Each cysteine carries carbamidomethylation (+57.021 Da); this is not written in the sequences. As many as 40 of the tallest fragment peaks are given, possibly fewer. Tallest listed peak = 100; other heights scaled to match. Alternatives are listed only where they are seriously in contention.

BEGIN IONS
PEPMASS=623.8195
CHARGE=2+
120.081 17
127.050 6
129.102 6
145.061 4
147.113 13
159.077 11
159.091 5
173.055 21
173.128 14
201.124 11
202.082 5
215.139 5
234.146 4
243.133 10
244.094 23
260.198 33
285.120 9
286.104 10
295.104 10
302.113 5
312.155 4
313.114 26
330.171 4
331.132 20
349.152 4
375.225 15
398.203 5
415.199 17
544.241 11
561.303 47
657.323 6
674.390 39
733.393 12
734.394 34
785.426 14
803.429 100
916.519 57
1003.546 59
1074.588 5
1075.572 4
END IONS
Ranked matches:
- GDASIEIWDLK, 0.99
PTMs: none | Molecular formula: C56H87N13O19 | Calculated mass: 1245.6241 Da | Precursor mass error: +0.3 ppm | Share of listed intensity explained: 78% | Protein match: U3 small nucleolar RNA-associated protein 4 homolog (LOC113501228, A0A7E5WD50) | Position in protein: 35-45 | Organism: Trichoplusia ni | Neutral mass: 1245.624 Da | Order taken from the database: G1-D2
Assigned peaks:
* 129.10 = y1-H2O
* 145.06 = a2
* 147.11 = y1
* 159.08 = internal AS
* 159.09 = imm W
* 173.06 = b2
* 173.13 = internal SI-CO
* 201.12 = internal SI
* 215.14 = internal IE-CO
* 243.13 = internal IE
* 244.09 = b3
* 260.20 = y2
* 302.11 = internal WD
* 313.11 = b4-H2O
* 375.23 = y3
* 415.20 = internal IWD
* 544.24 = internal EIWD
* 561.30 = y4
* 674.39 = y5
* 785.43 = y6-H2O
* 803.43 = y6
* 916.52 = y7
* 1003.55 = y8
* 1074.59 = y9

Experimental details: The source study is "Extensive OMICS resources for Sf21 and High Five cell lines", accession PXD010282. Organisms in this study: Spodoptera frugiperda and Trichoplusia ni. Sample conditions: strain: High Five; material: cells; extract: tryptic peptides, high pH reversed-phase prefractionated; method: MaxQuant Andromeda peak list, HCD FTMS. Enzymatic digestion was performed using trypsin. The software merged each recognised isotope cluster into one peak at charge 1.